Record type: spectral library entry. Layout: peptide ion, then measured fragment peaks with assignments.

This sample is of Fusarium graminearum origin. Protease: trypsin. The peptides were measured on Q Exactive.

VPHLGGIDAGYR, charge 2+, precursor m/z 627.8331
101.07   20
110.07   549 <H immonium>
110.08   18
112.09   23 <R-NH3 immonium>
120.08   30
129.10   100
136.08   78 <Y immonium>
138.07   44
147.11   15
158.09   33 <y1-NH3>
166.06   98
169.13   105 <a2>
175.12   115 <y1>
176.02   22
178.13   28
185.16   16
197.13   70 <b2>
199.18   36
207.12   59 <internal PH-CO>
215.14   23
223.16   323 <internal HL-CO>
233.13   26
235.12   443 <internal PH>
251.15   342 <internal HL>
290.16   26
290.20   29
316.18   85 <b3-H2O>
334.19   208 <b3>
336.17   16
348.20   64 <internal PHL>
378.17   17 <y3-NH3>
393.30   17
395.20   17 <y3>
405.22   16 <internal PHLG>
419.28   44 <a4>
447.27   59 <b4>
449.22   22 <y4-NH3>
466.24   444 <y4>
520.77   43 <y10-H2O^2+>
521.25   18
529.77   535 <y10^2+>
534.77   90
569.30   37 <y11-H2O^2+>
578.30   284 <y11^2+>
581.27   61 <y5>
593.31   60
618.83   50 <prec-H2O^2+>
668.34   36
690.36   23
694.35   29 <y6>
730.37   22
751.38   94 <y7>
753.37   15
774.41   17
790.39   18 <y8-H2O>
808.40   999 <y8>
838.33   40
881.41   18
882.41   25
921.48   694 <y9>
952.42   15
1030.53   23
1058.54   253 <y10>
1155.60   19 <y11>
ID confidence: 99%

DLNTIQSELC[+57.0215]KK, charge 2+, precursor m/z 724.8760
101.07   63 <Q immonium>
110.07   110
120.08   81
129.10   291 <y1-H2O>
130.09   100 <y1-NH3>
133.04   61 <C(cam) immonium>
133.06   54
136.08   70
141.10   52
147.11   188 <y1>
159.11   98
171.08   69
173.13   103
175.12   117
183.11   69
187.11   71
187.14   84 <internal TI-CO>
188.10   99 <internal NT-CO>
198.09   199 <internal NT-H2O>
199.11   128
200.14   67 <internal LN-CO>
201.12   999 <a2>
207.11   48
210.03   48
215.14   53 <internal TI>
216.10   266 <internal NT>
228.13   91 <internal LN>
229.12   416 <b2>
274.12   56 <internal LC[+57.0215]>
275.21   157 <y2>
289.13   169 <internal C[+57.0215]K>
301.19   49
311.17   87 <internal LNT-H2O>
312.15   63
329.18   54 <internal LNT>
343.16   192 <b3>
399.19   57
400.19   49
426.20   415 <b4-H2O>
435.24   284 <y3>
441.20   55
444.21   332 <b4>
458.23   50 <internal IQSE>
503.27   61 <y8^2+>
512.27   61
539.29   114 <b5-H2O>
548.32   186 <y4>
553.80   81 <y9^2+>
601.82   74 <y10-H2O^2+>
602.31   134 <y10-NH3^2+>
610.82   201 <y10^2+>
677.37   92 <y5>
715.88   64 <prec-H2O^2+>
716.37   94 <prec-NH3^2+>
764.40   454 <y6>
857.42   51
874.45   186 <y7-H2O>
875.44   423 <y7-NH3>
884.46   55
892.46   641 <y7>
1005.54   443 <y8>
1106.59   262 <y9>
1203.62   64 <y10-NH3>
1220.64   169 <y10>
ID confidence: 99%

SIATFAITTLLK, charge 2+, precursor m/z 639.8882
120.08   159 <F immonium>
128.11   34
129.10   57 <y1-H2O>
130.09   49 <y1-NH3>
136.08   51
145.10   43 <internal AT-CO>
147.11   102 <y1>
155.08   38 <internal AT-H2O>
157.13   27 <internal IA-CO>
171.11   25
173.09   63 <internal AT>
173.13   999 <a2>
183.15   29
185.13   29 <internal IA>
187.11   30
201.12   507 <b2>
203.07   26
207.11   24
215.14   31 <internal IT>
219.11   31 <internal FA>
221.13   46 <internal TF-CO>
229.12   37
231.06   51
234.15   27
235.11   32
242.15   37
249.12   25 <internal TF>
260.20   44 <y2>
268.17   29
272.16   91 <b3>
298.18   45
302.15   44 <internal ATF-H2O>
320.16   26 <internal ATF>
337.22   31
344.15   91
355.20   53 <b4-H2O>
365.22   30
373.21   24 <b4>
373.28   37 <y3>
391.20   38 <internal ATFA>
391.24   45
444.28   36
474.33   62 <y4>
484.33   26
500.31   28
501.30   42
516.28   30
530.83   31 <y10-H2O^2+>
531.22   39
575.38   126 <y5>
598.36   187
599.37   61
670.36   28
688.37   28
688.47   111 <y6>
699.40   42
759.50   180 <y7>
760.48   51
770.44   38
801.45   33
906.57   134 <y8>
1007.62   97 <y9>
1060.63   25
1078.65   181 <y10>
ID confidence: 99%

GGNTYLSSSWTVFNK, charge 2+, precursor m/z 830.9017
115.05   84 <b2>
120.08   143 <F immonium>
129.10   295 <y1-H2O>
136.08   264 <Y immonium>
147.11   179 <y1>
159.09   97 <W immonium>
171.08   100
198.09   114 <internal NT-H2O>
201.12   95 <internal LS>
205.96   131
208.96   166
208.98   235
210.03   337
216.10   174 <internal NT>
226.12   124
229.09   239 <b3>
237.12   143 <internal TY-CO>
244.13   102 <y2-NH3>
247.91   134
261.16   405 <y2>
263.94   103
265.12   413 <internal TY>
265.95   542
266.94   788
284.14   115
285.12   177
307.93   178
309.93   99
312.13   402 <b4-H2O>
330.14   397 <b4>
347.13   106
384.93   223
404.16   85
408.23   766 <y3>
430.17   375
443.96   330
444.96   946
447.20   143
448.19   400 <internal SSSW>
456.23   88
458.17   125
465.21   144 <a5>
475.19   252 <b5-H2O>
476.18   129 <b5-NH3>
493.20   124 <b5>
507.29   364 <y4>
531.22   128
543.25   190
561.27   172
588.28   130 <b6-H2O>
589.27   140 <b6-NH3>
608.34   364 <y5>
612.28   128
630.29   123
648.30   123
794.42   177 <y6>
881.46   187 <y7>
925.46   109
968.48   336 <y8>
1055.52   999 <y9>
1095.56   101
1150.59   87 <y10-H2O>
1168.60   659 <y10>
1331.67   253 <y11>
ID confidence: 99%

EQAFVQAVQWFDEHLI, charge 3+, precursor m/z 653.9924
143.12   129
159.09   854 <W immonium>
182.09   135
219.11   139 <internal AF>
219.15   144
223.16   209 <internal HL-CO>
228.13   495 <internal VQ>
240.10   953 <b2-H2O>
249.10   142 <internal EH-H2O>
251.13   186
251.15   370 <internal HL>
258.11   280 <b2>
267.11   381 <internal EH>
287.15   190
299.17   366 <internal VQA>
311.14   999 <b3-H2O>
312.14   145
318.18   189 <internal AFV>
329.15   293 <b3>
347.17   161
352.18   180
354.63   132
377.19   500
380.19   165 <internal EHL>
382.14   315 <internal DEH>
382.25   363 <y3>
413.17   156
429.22   250
430.21   366
446.24   244 <internal QAFV>
458.20   643 <b4-H2O>
476.21   306 <b4>
495.22   296 <internal DEHL>
501.21   266
502.22   182
511.29   276 <y4>
529.21   291 <internal FDEH>
557.27   458 <b5-H2O>
559.24   215
575.28   452 <b5>
585.33   155
614.29   229
615.29   192
626.32   288 <y5>
628.31   193
642.29   499
646.31   197
651.82   198
685.33   240 <b6-H2O>
687.29   257
703.34   255 <b6>
715.29   358
756.37   502 <b7-H2O>
773.38   381 <y6>
774.38   713 <b7>
826.33   304
828.37   562
939.41   271
959.46   579 <y7>
1069.54   199
1070.50   526 <y8-NH3>
1087.52   257 <y8>
1450.13   208
1800.58   213
ID confidence: 99%

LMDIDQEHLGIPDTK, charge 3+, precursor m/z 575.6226
118.85   31
119.21   24
124.11   45
129.10   184 <y1-H2O>
130.09   79 <y1-NH3>
147.11   114 <y1>
169.13   999
185.09   58 <internal PD-CO>
197.13   41
201.12   260
213.09   82 <internal PD>
217.14   632 <a2>
218.25   35
230.15   138 <y2-H2O>
245.13   77 <b2>
247.07   76 <internal MD>
248.16   715 <y2>
284.16   76
305.00   40
314.14   55 <internal PDT>
344.15   48 <internal DID>
360.16   89 <b3>
361.17   46
363.19   61 <y3>
421.26   69 <internal HLGI>
437.21   63 <internal EHLG>
440.75   50 <y8^2+>
442.23   94 <y4-H2O>
460.24   743 <y4>
560.79   116 <y10-NH3^2+>
601.25   84
626.81   94 <y11^2+>
630.35   162 <y6>
633.34   75
683.36   149 <y12^2+>
710.32   90
738.31   177
740.87   187 <y13^2+>
743.43   112 <y7>
756.46   173
793.38   79
851.39   188
880.49   105 <y8>
908.42   224
982.42   63
993.50   60
1009.54   71 <y9>
1021.49   253
1039.47   90
1103.22   66
1118.55   73
1233.57   97
1252.61   75 <y11>
1278.90   55
1281.59   64
ID confidence: 99%